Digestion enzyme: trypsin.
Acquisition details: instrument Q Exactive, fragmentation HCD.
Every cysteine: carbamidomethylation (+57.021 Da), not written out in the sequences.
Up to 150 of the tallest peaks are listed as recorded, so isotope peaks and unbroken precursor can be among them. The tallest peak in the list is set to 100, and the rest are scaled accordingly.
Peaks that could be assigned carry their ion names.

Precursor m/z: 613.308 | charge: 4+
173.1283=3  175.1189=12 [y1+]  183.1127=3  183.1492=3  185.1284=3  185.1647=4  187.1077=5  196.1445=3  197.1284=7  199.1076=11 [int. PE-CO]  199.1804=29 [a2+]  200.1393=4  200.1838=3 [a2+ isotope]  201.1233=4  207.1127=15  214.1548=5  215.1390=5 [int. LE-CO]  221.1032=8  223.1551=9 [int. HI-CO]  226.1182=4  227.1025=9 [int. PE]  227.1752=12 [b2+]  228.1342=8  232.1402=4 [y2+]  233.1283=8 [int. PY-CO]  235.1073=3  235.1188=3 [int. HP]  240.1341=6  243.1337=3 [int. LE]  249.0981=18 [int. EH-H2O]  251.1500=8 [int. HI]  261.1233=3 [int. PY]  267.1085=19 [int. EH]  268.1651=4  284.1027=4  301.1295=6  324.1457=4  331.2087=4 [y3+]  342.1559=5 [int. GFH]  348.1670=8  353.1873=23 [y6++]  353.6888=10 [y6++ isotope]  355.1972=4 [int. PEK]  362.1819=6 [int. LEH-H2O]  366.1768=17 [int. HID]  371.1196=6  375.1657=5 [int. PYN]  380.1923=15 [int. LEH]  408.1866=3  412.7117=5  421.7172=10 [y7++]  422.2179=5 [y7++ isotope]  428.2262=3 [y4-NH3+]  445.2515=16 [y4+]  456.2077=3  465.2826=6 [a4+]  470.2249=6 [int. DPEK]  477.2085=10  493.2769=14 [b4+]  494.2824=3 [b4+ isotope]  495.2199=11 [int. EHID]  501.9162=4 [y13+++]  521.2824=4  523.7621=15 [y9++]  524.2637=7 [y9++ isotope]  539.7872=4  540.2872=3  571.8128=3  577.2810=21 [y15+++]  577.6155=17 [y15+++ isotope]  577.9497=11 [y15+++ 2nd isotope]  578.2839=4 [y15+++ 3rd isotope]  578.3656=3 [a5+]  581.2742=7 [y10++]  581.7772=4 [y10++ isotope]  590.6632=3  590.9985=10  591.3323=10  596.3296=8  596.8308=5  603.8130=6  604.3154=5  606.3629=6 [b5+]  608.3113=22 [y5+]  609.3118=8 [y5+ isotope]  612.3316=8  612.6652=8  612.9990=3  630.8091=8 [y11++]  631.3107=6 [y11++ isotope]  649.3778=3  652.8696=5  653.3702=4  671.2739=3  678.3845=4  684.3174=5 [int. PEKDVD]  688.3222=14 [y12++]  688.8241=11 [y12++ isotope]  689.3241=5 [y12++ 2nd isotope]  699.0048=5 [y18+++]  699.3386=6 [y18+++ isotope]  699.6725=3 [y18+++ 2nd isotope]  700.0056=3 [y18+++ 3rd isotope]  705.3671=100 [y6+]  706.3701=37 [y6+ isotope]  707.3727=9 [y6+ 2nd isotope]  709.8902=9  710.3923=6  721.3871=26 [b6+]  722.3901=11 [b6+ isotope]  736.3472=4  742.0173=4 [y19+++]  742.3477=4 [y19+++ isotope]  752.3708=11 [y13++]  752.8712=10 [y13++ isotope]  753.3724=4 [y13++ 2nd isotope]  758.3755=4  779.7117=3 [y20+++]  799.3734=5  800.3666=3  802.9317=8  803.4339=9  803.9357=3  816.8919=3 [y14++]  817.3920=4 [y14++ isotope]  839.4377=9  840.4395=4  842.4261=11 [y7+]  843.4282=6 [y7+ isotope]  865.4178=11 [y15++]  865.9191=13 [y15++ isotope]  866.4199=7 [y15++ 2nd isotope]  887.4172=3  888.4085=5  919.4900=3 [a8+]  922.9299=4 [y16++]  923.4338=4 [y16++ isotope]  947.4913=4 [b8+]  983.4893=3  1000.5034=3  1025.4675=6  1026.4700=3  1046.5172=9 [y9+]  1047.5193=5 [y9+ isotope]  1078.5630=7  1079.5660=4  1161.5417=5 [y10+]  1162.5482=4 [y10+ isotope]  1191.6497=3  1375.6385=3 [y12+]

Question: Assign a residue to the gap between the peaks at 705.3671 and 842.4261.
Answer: The gap equals 137.0590 and corresponds to histidine (H), which has a residue mass of 137.0589.

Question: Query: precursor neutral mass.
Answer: Take the m/z, subtract 1.00728, multiply what remains by 4, and you get 2449.203 Da.

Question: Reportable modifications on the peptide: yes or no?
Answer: Nope.

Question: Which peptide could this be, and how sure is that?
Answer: ILEHIDPEKDVDGFHPYNVGR [0.99]

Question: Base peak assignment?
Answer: The peak at m/z 705.3671 is assigned to y6+, which represents the last 6 residues (PYNVGR), charge 1+.

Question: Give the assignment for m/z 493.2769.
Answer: The ion b4+ gives the peak at m/z 493.2769; it corresponds to the first 4 residues (ILEH), charge 1+.

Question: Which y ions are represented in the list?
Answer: y1, y2, y3, y4, y5, y6, y7, y9, y10, y11, y12, y13, y14, y15, y16, y18, y19 and y20.